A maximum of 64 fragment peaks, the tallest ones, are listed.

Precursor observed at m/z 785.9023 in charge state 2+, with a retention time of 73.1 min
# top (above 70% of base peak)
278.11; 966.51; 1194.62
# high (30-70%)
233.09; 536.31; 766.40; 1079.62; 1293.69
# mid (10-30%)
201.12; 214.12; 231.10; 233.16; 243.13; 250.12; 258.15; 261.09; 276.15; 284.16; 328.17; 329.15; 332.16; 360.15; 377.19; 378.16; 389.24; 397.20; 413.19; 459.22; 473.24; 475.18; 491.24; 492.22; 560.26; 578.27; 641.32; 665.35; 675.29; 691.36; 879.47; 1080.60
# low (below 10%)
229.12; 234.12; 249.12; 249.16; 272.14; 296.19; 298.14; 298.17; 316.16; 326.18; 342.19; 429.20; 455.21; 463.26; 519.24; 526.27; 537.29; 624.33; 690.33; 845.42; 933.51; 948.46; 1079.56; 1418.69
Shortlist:
1. YNVDLSLTEFIEK	0.99
PTMs: none
Molecular formula: C72H111N15O24
Precursor mass error: -1.6 ppm
Bond coverage: 9 of 12
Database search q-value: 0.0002
From protein: Lysine--tRNA ligase (LOC110526389, A0A8C7UNQ9)
Organism: Oncorhynchus mykiss
Observed mass: 1569.790 Da
Ion assignments: y2 +EK (276.15); y3 +I (389.24); y4 +F (536.31); y5 +E (665.35); y6 +T (766.40); y7 +L (879.47); y8 +S (966.51); y10 +DL (1194.62); y11 +V (1293.69); b2 +YN (278.11); b3 +V (377.19); y2-H2O (258.15); b2-NH3 (261.09); b3-NH3 (360.15); b4-NH3 (475.18); b6-NH3 (675.29); a2 (250.12); int LS (201.12); int DL (229.12); int TEF (378.16); int EFIE (519.24)

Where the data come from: Source species: Oncorhynchus mykiss. Sample conditions: material: posterior intestinal mucosa; treatment: Yersinia ruckeri biotype 2 (A7959-11) bath exposure; time: 3 days post exposure; extract: FASP tryptic digest. The digestion used trypsin. Mass spectrometer used: TripleTOF 5600.